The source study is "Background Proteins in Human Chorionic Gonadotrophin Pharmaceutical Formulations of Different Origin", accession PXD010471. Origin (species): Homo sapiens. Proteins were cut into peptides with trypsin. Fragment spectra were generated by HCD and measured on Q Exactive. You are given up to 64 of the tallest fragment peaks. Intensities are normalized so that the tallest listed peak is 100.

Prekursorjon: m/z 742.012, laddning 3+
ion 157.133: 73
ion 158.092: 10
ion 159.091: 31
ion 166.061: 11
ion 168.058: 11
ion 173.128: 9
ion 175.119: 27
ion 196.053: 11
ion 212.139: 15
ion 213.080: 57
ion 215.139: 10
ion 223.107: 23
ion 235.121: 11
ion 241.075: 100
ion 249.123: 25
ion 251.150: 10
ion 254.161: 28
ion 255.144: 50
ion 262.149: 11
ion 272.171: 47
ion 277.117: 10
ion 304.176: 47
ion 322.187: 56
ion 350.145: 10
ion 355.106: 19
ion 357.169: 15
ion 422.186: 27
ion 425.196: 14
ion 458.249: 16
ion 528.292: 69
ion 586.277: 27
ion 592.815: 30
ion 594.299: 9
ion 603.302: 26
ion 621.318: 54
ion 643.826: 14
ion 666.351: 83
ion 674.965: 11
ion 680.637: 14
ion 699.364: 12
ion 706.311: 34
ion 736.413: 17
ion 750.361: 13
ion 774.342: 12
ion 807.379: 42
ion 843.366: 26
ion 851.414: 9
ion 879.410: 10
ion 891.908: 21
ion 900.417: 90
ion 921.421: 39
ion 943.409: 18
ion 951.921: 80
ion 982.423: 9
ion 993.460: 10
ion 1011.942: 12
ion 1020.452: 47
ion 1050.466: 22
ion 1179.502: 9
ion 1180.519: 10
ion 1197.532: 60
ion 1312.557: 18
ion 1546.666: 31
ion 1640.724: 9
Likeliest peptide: AIHCPRPHDFENGEYWPR
Reliability: 99%
Formula: C100H138N30O27S
Theoretical neutral mass: 2223.0068 Da
Intensity explained: 70%
Bond coverage: 14 of 17
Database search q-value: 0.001
Species: Homo sapiens
Measured neutral mass: 2223.014 Da
Peak identities:
m/z 175.119: y1
m/z 272.171: y2
m/z 458.249: y3
m/z 621.318: y4
m/z 750.361: y5
m/z 807.379: y6
m/z 921.421: y7
m/z 1050.466: y8
m/z 1197.532: y9
m/z 1312.557: y10
m/z 1546.666: y12
m/z 900.417: y14++
m/z 951.921: y15++
m/z 1020.452: y16++
m/z 680.637: y16+++
m/z 322.187: b3
m/z 425.196: b4
m/z 158.092: y1-NH3
m/z 254.161: y2-H2O
m/z 255.144: y2-NH3
m/z 603.302: y4-H2O
m/z 1180.519: y9-NH3
m/z 843.366: y13-NH3++
m/z 891.908: y14-NH3++
m/z 943.409: y15-NH3++
m/z 1011.942: y16-NH3++
m/z 304.176: b3-H2O
m/z 157.133: a2
m/z 213.080: internal HC-CO
m/z 241.075: internal HC
m/z 249.123: internal FE-CO
m/z 251.150: internal IH
m/z 277.117: internal FE
m/z 350.145: internal PHD
m/z 357.169: internal CPR
m/z 159.091: immonium W